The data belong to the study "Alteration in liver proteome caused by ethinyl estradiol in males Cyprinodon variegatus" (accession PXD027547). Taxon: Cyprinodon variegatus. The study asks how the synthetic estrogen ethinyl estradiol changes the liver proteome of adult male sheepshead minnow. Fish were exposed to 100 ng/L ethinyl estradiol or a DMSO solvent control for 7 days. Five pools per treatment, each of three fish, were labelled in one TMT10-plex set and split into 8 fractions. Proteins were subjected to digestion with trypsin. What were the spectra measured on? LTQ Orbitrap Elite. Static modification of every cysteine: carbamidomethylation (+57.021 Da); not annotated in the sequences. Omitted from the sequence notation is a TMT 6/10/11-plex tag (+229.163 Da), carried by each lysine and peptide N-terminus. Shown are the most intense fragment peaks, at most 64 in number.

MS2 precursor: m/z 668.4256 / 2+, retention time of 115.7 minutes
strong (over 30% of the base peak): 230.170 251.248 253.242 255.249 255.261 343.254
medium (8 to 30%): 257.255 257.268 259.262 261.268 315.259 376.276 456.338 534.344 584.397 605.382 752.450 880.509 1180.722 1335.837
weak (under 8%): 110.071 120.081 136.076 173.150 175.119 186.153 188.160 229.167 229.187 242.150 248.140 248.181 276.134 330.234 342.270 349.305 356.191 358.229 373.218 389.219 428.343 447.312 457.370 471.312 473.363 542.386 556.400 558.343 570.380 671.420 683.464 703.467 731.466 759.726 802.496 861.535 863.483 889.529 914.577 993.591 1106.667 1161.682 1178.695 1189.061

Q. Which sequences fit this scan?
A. IIQFASAK, 0.99

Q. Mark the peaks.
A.
imm. F: 120.081
tag ion: 230.170
a1: 315.259
b1: 343.254
y1: 376.276
int. IQF: 389.219
a2: 428.343
y2: 447.312
b2: 456.338
y3: 534.344
a3: 556.400
b3: 584.397
y4: 605.382
a4: 703.467
b4: 731.466
y5: 752.450
b5: 802.496
a6: 861.535
y6-17: 863.483
y6: 880.509
b6: 889.529
y7: 993.591
prec: 1335.837

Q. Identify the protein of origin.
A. ethanolamine-phosphate cytidylyltransferase (A0A3Q2E299), residues 209 to 216; number of other genes with the same peptide: 2.

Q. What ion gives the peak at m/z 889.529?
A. At m/z 889.529: b6, corresponding to the first 6 residues (IIQFAS), charge 1+.

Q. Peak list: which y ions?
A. y1, y2, y3, y4, y5, y6 and y7.

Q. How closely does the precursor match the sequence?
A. Theoretical m/z = 668.4237, thus error = +2.9 ppm.